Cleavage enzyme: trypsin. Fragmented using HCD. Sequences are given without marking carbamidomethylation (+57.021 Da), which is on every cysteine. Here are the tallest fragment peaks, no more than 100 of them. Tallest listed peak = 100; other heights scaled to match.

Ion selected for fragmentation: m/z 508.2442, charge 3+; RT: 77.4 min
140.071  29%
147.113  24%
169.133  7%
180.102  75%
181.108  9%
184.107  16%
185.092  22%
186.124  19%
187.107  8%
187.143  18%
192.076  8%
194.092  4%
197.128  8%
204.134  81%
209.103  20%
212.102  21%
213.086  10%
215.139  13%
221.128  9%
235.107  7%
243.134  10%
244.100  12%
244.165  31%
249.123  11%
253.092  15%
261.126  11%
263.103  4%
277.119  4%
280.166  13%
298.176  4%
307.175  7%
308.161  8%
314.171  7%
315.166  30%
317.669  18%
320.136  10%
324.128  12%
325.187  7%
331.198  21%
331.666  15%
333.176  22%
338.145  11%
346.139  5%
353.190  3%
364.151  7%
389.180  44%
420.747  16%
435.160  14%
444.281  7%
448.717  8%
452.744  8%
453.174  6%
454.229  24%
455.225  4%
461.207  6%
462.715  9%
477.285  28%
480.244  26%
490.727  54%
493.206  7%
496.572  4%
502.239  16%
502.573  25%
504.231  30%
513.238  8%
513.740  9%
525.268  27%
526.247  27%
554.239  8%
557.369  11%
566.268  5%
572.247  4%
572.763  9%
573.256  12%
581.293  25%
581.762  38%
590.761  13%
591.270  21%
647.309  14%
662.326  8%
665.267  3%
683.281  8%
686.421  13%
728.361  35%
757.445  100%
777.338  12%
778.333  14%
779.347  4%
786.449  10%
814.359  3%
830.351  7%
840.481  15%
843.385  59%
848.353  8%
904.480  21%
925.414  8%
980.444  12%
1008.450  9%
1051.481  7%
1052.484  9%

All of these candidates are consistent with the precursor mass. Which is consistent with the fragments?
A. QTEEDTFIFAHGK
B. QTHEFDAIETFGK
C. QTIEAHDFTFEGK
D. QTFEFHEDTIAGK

It's C: QTIEAHDFTFEGK.

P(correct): 0.99
Matched peaks: [(147.11, "y1"), (181.11, "int AH-CO"), (186.12, "y2-H2O"), (187.11, "y2-NH3"), (187.14, "int TI-CO"), (197.13, "int TI-H2O"), (204.13, "y2"), (209.10, "int AH"), (212.10, "b2-H2O"), (213.09, "b2-NH3"), (215.14, "int TI"), (221.13, "int FT-CO"), (235.11, "int DF-CO"), (243.13, "int IE"), (249.12, "int FT"), (253.09, "int HD"), (263.10, "int DF"), (277.12, "int FE"), (314.17, "int IEA"), (315.17, "y3-H2O"), (320.14, "int EAH-H2O"), (324.13, "int AHD"), (325.19, "b3-H2O"), (331.67, "b6-H2O^2"), (333.18, "y3"), (338.15, "int EAH"), (346.14, "int DFT-H2O"), (364.15, "int DFT"), (389.18, "b7-H2O^2"), (453.17, "int EAHD"), (454.23, "b4-H2O"), (462.72, "b8-H2O^2"), (480.24, "y4"), (490.73, "y8^2"), (502.24, "parent-H2O^3"), (502.57, "parent-NH3^3"), (513.24, "b9-H2O^2"), (513.74, "b9-H2O^2 M+1"), (525.27, "b5-H2O"), (526.25, "y9^2"), (581.29, "y5"), (581.76, "y10-H2O^2"), (590.76, "y10^2"), (647.31, "y11^2"), (662.33, "b6-H2O"), (728.36, "y6"), (778.33, "b7-NH3"), (843.39, "y7"), (980.44, "y8"), (1051.48, "y9"), (1052.48, "y9 M+1")]